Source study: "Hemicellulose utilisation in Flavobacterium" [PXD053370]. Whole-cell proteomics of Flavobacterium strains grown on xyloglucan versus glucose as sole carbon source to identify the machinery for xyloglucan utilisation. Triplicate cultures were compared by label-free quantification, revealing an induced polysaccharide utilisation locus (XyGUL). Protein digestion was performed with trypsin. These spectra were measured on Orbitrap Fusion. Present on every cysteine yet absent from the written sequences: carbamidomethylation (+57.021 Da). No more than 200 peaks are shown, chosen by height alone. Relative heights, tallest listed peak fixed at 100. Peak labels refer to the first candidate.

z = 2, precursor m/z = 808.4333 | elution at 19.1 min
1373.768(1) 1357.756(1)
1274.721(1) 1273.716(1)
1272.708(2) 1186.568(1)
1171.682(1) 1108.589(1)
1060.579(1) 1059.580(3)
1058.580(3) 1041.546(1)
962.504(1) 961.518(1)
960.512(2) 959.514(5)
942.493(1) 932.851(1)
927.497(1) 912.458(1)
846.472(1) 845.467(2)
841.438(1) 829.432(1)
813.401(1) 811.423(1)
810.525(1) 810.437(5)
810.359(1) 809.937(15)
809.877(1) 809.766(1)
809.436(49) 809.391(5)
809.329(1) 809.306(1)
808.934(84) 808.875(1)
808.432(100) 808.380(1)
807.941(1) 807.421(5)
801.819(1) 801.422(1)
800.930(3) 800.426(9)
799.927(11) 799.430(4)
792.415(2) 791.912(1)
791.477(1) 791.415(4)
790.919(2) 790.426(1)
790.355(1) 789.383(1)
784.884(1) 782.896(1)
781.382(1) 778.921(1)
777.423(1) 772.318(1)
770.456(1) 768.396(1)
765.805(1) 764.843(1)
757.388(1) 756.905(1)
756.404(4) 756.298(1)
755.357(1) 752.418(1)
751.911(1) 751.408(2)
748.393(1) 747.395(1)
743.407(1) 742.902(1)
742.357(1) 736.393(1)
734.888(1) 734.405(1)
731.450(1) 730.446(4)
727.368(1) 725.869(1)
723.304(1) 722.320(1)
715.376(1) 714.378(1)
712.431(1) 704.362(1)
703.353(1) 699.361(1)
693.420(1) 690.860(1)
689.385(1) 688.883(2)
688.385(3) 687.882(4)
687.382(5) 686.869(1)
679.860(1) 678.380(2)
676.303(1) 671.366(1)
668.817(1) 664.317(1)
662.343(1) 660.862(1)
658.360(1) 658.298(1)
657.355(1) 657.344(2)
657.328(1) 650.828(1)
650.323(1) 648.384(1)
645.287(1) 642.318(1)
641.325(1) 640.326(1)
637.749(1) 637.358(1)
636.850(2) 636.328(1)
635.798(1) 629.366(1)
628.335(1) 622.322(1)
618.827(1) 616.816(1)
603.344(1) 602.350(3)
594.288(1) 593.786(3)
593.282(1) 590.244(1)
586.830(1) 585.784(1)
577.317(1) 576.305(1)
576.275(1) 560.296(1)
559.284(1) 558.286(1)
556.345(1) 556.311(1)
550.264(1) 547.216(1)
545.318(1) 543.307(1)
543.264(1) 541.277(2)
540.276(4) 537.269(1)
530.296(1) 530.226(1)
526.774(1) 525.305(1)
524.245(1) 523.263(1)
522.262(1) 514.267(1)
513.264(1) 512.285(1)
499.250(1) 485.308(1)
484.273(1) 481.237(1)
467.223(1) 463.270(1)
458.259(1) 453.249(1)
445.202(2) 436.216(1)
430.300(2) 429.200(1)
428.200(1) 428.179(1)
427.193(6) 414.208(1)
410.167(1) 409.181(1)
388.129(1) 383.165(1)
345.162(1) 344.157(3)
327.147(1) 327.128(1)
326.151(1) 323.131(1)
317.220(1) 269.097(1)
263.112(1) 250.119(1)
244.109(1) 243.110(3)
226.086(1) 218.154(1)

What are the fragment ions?
218.154 y2
317.220 y3
430.300 y4
545.318 y5
602.350 y6
730.446 y7
845.467 y8
959.514 y9
1058.580 y10
1171.682 y11
1272.708 y12
636.850 y12(2+)
1373.768 y13
687.382 y13(2+)
751.408 y14(2+)
243.110 b2
344.157 b3
445.202 b4
558.286 b5
657.355 b6
1186.568 b11
593.786 b11(2+)
650.323 b12(2+)
712.431 y7-H2O
942.493 y9-NH3
1041.546 y10-NH3
628.335 y12-NH3(2+)
678.380 y13-H2O(2+)
742.902 y14-NH3(2+)
226.086 b2-NH3
326.151 b3-H2O
327.128 b3-NH3
427.193 b4-H2O
428.179 b4-NH3
540.276 b5-H2O
640.326 b6-NH3
499.250 b9-NH3(2+)
641.325 b12-H2O(2+)
690.860 b13-H2O(2+)
799.430 parent-H2O(2+)
799.927 parent-NH3(2+)
808.432 parent(2+)
345.162 b3 13C
428.200 b4-H2O 13C
541.277 b5-H2O 13C
594.288 b11(2+) 13C
650.828 b12(2+) 13C
658.360 b6 13C
687.882 y13(2+) 13C
688.385 y13(2+) 13C2
688.883 y13(2+) 13C3
731.450 y7 13C
751.911 y14(2+) 13C
752.418 y14(2+) 13C2
800.426 parent-NH3(2+) 13C
800.930 parent-NH3(2+) 13C2
808.934 parent(2+) 13C
846.472 y8 13C
960.512 y9 13C
961.518 y9 13C2
1059.580 y10 13C
1060.579 y10 13C2
1273.716 y12 13C
1274.721 y12 13C2

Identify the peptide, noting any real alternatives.
NQTTLVNDKGDLVAK 0.99

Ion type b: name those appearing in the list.
b2, b3, b4, b5, b6, b11 and b12.

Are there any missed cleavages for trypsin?
1; cleavage was missed after K9.

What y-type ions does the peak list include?
y2, y3, y4, y5, y6, y7, y8, y9, y10, y11, y12, y13 and y14.

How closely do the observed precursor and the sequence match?
The error is -3.5 ppm, given a calculated m/z of 808.4361.